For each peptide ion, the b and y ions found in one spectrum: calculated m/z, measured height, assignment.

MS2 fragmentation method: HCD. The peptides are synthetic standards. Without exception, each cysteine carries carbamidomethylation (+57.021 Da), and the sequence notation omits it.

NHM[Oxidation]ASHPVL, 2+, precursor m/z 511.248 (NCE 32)
(231.170,18%) (y2+)
(252.109,100%) (b2+)
(328.223,92%) (y3+)
(347.640,52%) (b6++)
(396.166,16%) (b7++)
(399.145,18%) (b3+)
(445.701,35%) (b8++)
(454.226,19%) (y8++)
(470.182,17%) (b4+)
(557.214,17%) (b5+)
(623.351,16%) (y6+)
(694.273,64%) (b6+)
(770.387,31%) (y7+)

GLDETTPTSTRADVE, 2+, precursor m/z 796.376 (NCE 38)
(148.060,5%) (y1+)
(171.113,22%) (b2+)
(247.129,2%) (y2+)
(286.140,24%) (b3+)
(415.182,2%) (b4+)
(488.241,3%) (y9++)
(516.230,2%) (b5+)
(589.294,4%) (y5+)
(690.342,6%) (y6+)
(777.374,9%) (y7+)
(878.421,10%) (y8+)
(975.474,100%) (y9+)
(1076.522,16%) (y10+)
(1159.559,3%) (b11+)
(1177.570,14%) (y11+)
(1306.612,4%) (y12+)
(1345.623,1%) (b13+)
(1421.639,2%) (y13+)

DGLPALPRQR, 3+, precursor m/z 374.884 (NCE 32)
(173.056,5%) (b2+)
(175.119,8%) (y1+)
(278.669,6%) (y4++)
(286.140,1%) (b3+)
(303.178,2%) (y2+)
(335.211,7%) (y5++)
(370.730,20%) (y6++)
(410.737,8%) (b8++)
(419.256,100%) (y7++)
(475.798,2%) (y8++)
(504.309,2%) (y9++)
(556.331,7%) (y4+)
(669.415,1%) (y5+)
(740.453,2%) (y6+)

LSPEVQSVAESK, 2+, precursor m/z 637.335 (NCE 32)
(147.113,3%) (y1+)
(201.123,9%) (b2+)
(234.145,17%) (y2+)
(363.187,4%) (y3+)
(434.225,10%) (y4+)
(533.293,4%) (y5+)
(537.277,100%) (y10++)
(580.793,6%) (y11++)
(620.325,17%) (y6+)
(748.384,18%) (y7+)
(847.452,31%) (y8+)
(976.495,14%) (y9+)
(1073.547,17%) (y10+)
(1160.579,2%) (y11+)